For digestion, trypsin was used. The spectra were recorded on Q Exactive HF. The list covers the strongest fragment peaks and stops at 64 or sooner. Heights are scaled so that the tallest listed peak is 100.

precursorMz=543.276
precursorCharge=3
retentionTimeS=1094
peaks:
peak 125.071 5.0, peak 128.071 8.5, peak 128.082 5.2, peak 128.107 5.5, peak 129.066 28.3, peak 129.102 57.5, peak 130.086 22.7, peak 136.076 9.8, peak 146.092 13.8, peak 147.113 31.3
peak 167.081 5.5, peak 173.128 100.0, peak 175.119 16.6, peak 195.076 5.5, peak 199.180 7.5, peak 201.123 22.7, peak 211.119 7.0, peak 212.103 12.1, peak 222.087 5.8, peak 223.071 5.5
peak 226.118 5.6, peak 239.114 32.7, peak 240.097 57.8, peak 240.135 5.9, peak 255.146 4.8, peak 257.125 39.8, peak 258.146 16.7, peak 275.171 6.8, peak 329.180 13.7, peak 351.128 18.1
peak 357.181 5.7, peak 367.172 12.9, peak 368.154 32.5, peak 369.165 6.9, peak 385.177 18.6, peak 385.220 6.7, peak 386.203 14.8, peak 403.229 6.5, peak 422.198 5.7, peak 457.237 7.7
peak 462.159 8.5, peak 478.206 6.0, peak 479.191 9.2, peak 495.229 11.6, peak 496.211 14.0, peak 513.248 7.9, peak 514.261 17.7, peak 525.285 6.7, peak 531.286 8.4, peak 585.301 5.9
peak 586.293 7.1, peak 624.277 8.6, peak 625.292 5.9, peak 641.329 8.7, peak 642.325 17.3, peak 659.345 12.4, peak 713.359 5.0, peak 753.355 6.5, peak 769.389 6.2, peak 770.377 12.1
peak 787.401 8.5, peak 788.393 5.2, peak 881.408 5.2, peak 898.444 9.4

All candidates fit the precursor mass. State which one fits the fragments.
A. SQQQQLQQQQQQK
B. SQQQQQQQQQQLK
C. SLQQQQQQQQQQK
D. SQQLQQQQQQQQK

It is C, SLQQQQQQQQQQK.

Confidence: very high, 99%
Fragment annotation: 129.102 -> y1-H2O | 130.086 -> y1-NH3 | 147.113 -> y1 | 173.128 -> a2 | 201.123 -> b2 | 258.146 -> y2-NH3 | 275.171 -> y2 | 329.180 -> b3 | 385.220 -> y3-H2O | 386.203 -> y3-NH3 | 403.229 -> y3 | 457.237 -> b4 | 514.261 -> y4-NH3 | 531.286 -> y4 | 585.301 -> b5 | 586.293 -> y9^2+ | 642.325 -> y5-NH3 | 659.345 -> y5 | 713.359 -> b6 | 770.377 -> y6-NH3 | 787.401 -> y6 | 898.444 -> y7-NH3